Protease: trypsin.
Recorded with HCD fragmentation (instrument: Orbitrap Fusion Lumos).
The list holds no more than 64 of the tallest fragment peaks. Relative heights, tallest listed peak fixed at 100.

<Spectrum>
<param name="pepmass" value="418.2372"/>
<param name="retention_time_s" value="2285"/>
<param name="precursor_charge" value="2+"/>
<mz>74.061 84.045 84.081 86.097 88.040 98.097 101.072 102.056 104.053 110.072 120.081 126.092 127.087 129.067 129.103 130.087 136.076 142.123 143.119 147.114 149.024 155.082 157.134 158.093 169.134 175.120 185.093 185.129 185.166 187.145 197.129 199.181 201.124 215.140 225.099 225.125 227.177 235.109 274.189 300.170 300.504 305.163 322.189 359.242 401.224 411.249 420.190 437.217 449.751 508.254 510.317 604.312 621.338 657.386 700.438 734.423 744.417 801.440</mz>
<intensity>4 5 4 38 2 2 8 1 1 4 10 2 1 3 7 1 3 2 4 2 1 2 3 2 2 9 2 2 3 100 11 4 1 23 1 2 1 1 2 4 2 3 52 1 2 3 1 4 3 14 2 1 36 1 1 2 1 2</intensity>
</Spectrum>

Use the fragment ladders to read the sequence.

The precursor's neutral mass is 834.460 Da, given m/z 418.2372 and charge 2+.

y ions, from the C-terminus, starting at water plus a proton (19.018):
y1 175.120: +156.102 = R
y2 322.189: +147.069 = F
y3 437.217: +115.028 = D
y4 508.254: +71.037 = A
y5 621.338: +113.084 = L/I
y6 734.423: +113.085 = L/I
From: last y ion; to: whole peptide (MH+); difference: 101.04 = T

Spectrum assigned to TLLADFR (calc. 834.460 Da). These steps cannot tell L from I.

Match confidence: 0.99
Labelled peaks: a1+ (74.061), L/I immonium (86.097), D immonium (88.040), F immonium (120.081), int. LA-CO (157.134), y1-NH3+ (158.093), y1+ (175.120), int. LA (185.129), a2+ (187.145), b2-H2O+ (197.129), int. LL-CO (199.181), b2+ (215.140), int. LL (227.177), y2-NH3+ (305.163), y2+ (322.189), y3-NH3+ (420.190), y3+ (437.217), y4+ (508.254), y5-NH3+ (604.312), y5+ (621.338), y6+ (734.423)